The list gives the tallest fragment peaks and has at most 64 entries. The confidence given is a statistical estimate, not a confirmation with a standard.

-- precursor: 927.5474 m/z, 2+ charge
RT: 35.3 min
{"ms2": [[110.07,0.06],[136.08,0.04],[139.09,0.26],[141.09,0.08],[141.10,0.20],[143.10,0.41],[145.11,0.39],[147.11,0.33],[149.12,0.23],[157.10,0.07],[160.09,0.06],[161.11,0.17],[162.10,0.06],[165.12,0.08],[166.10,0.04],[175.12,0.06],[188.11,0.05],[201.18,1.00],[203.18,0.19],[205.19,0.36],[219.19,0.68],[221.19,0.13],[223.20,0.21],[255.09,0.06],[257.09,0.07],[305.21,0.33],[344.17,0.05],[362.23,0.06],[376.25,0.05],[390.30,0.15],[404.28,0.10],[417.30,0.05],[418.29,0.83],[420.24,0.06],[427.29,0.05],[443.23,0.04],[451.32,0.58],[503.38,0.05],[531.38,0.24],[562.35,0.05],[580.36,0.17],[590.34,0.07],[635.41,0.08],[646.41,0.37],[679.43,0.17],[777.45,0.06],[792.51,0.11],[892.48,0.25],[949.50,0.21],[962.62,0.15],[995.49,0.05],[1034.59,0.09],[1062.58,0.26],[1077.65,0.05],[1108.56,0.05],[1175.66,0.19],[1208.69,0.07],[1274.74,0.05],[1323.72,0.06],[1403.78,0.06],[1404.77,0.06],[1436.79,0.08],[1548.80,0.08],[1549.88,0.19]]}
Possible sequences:
#1 (+304.21)-LLDMDGIIVEK(+304.21), confident
Modifications: an iTRAQ 8-plex tag on the N-terminus and an iTRAQ 8-plex tag on K11; Precursor mass error: +0.5 ppm; Matched intensity: 42%; Bond coverage: 10 of 10; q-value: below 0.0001; Source protein: Eukaryotic translation initiation factor 3 subunit A (EIF3A, A0A3Q1F727); Position in protein: 341-351; Protein's organism: Acanthochromis polyacanthus; Observed mass: 1853.080 Da; Stretches of unproven order: none
Identified fragments: b1 = 418.29, y1 = 451.32, b3 = 646.41, intact tag = 305.21, b7 = 1062.58, b5 = 892.48, b2 = 531.38, b6 = 949.50, b8 = 1175.66, y3 = 679.43, y2 = 580.36, a1 = 390.30, y6 = 962.62, y4 = 792.51, a7 = 1034.59, y10 = 1436.79, y8 = 1208.69, y9 = 1323.72, b4 = 777.45, b10 = 1403.78, a2 = 503.38, y7 = 1077.65, b9 = 1274.74, y2-H2O = 562.35

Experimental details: Sample: Acanthochromis polyacanthus. Whole brain proteins from AllPrep flow-through, acetone precipitated, urea lysis, trypsin digestion, Sep-Pak desalting, iTRAQ 8-plex labelling of pooled samples, SCX fractionation into 15 fractions, nanoLC-MS/MS on Q Exactive HF, positive mode, top-10 HCD, three technical replicates. Experimental condition: material: whole brain; time: juvenile, 5 weeks old; extract: protein, tryptic peptides, SCX fractionated; mixed channels: control and elevated CO2 (short-term, long-term, inter-generational) for sensitive and tolerant parental phenotypes. The peptides come from proteins digested with trypsin. Tandem mass spectra were obtained on Q Exactive HF.